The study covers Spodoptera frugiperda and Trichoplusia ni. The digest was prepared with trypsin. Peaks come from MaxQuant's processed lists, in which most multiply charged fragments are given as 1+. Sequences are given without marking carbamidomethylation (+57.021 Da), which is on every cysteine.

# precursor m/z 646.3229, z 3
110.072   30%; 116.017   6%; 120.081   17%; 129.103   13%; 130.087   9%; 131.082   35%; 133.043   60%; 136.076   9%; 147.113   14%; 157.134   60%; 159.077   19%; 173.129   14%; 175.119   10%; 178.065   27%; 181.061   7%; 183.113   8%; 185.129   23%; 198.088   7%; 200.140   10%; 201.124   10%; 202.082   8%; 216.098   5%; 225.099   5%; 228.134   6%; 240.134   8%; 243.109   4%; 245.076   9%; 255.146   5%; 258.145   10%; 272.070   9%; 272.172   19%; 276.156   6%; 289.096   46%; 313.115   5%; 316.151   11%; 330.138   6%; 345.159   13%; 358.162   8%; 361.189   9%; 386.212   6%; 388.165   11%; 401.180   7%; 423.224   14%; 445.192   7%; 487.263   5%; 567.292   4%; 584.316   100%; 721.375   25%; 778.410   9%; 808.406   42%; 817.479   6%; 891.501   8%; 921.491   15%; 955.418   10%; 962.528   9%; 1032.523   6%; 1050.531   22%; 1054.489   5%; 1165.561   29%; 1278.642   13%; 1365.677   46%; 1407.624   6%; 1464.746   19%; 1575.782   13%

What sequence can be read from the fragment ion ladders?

With a charge of 3+, the precursor at m/z 646.3229 amounts to 1935.947 Da as a neutral molecule.

y ions read from the C-terminal end; the starting point is water plus a proton (19.018):
y1 175.119: +156.101 = R
y2 272.172: +97.053 = P
y3 386.212: +114.040 = N
y4 487.263: +101.051 = T
y5 584.316: +97.053 = P
y6 721.375: +137.059 = H
y7 808.406: +87.031 = S
y8 921.491: +113.085 = L/I
y9 1050.531: +129.040 = E
y10 1165.561: +115.030 = D
y11 1278.642: +113.081 = L/I
y12 1365.677: +87.035 = S
y13 1464.746: +99.069 = V
Last y ion to whole peptide (MH+): 472.21 = a gap (residues unknown)

b series from the N-terminal end, starting value H+ (1.007):
b2 185.129: +184.122 = a gap that may be A + L/I (this step gives no order)
b3 345.159: +160.030 = C(+57.02)

From b 345.159, y 1464.746 and the neutral mass: 128.06 = Q

That gives {184.122}CQVSLDELSHPTNPR; these steps do not settle the rest. Mass does not tell L from I, so L stands for either.

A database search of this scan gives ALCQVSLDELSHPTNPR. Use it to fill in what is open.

- AL: calculated 184.121, observed 184.122
Whole peptide: calculated 1935.947 Da, measured 1935.947.

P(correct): 99%
Peak annotations: y1 175.119 | y2 272.172 | y3 386.212 | y4 487.263 | y5 584.316 | y6 721.375 | y6²⁺ 361.189 | y7 808.406 | y8 921.491 | y9 1050.531 | y10 1165.561 | y11 1278.642 | y12 1365.677 | y13 1464.746 | b2 185.129 | b3 345.159 | y2-NH3 255.146 | y5-NH3 567.292 | y9-H2O 1032.523 | y14-NH3 1575.782 | a2 157.134 | int SL-CO 173.129 | int SL-H2O 183.113 | int TN-H2O 198.088 | int QV-CO 200.140 | int SL 201.124 | int TN 216.098 | int SH 225.099 | int QV 228.134 | int DE 245.076 | int CQ 289.096 | int SLD 316.151 | int LDE 358.162 | int CQV 388.165 | int SLDE 445.192 | imm(H) 110.072 | imm(C(cam)) 133.043